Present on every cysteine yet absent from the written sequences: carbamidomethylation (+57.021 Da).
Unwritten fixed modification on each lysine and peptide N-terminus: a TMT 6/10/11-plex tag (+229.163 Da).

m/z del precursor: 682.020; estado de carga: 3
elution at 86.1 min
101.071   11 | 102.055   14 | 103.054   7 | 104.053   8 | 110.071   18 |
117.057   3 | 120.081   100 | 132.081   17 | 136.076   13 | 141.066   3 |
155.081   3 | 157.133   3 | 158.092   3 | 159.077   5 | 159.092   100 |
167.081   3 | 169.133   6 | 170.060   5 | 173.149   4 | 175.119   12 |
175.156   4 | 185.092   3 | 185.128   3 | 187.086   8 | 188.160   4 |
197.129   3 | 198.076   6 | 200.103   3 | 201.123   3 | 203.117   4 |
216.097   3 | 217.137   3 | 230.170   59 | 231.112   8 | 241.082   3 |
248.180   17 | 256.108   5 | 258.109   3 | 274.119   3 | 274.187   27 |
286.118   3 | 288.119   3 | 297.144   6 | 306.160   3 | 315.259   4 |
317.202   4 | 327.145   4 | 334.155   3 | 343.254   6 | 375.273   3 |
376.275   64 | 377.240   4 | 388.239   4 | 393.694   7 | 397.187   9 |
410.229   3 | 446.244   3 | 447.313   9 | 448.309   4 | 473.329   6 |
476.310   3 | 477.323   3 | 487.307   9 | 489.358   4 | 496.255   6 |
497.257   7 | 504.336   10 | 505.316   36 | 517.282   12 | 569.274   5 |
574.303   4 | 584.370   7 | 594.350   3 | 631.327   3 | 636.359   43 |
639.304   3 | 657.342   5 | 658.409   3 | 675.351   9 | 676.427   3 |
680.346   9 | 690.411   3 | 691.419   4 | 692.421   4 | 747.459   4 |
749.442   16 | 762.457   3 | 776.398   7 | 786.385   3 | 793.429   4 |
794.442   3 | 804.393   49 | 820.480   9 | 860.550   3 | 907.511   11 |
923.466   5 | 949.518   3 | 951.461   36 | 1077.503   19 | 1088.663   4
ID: SAEGTEFWSALMEK
Estimated probability: 99%
PTMs: only the fixed ones; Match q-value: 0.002; Protein match: Calpain-1 catalytic subunit (CAPN1, I3K5P4); Position in protein: 177-190; Measured neutral mass: 2043.038 Da; Stretches of unproven order: none
Interpreted peaks:
mz,ion
102.055,imm E
104.053,imm M
120.081,imm F
141.066,int GT-18
157.133,int AL-28
159.077,int GT
159.092,imm W
185.128,int AL
230.170,cleaved tag
256.108,int WS-18
258.109,int AEG
274.119,int WS
288.119,int EGT
306.160,int FW-28
317.202,b1
334.155,int FW
376.275,y1
388.239,b2
487.307,y2-18
505.316,y2
517.282,b3
574.303,b4
636.359,y3
657.342,b5-18
675.351,b5
749.442,y4
776.398,a6
786.385,b6-18
804.393,b6
820.480,y5
907.511,y6
923.466,a7
951.461,b7

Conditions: The biological source of the sample is Oreochromis niloticus niloticus. The sample: fraction: 10. The enzyme used for digestion was trypsin. MS instrument: Q Exactive | fragmentation: HCD.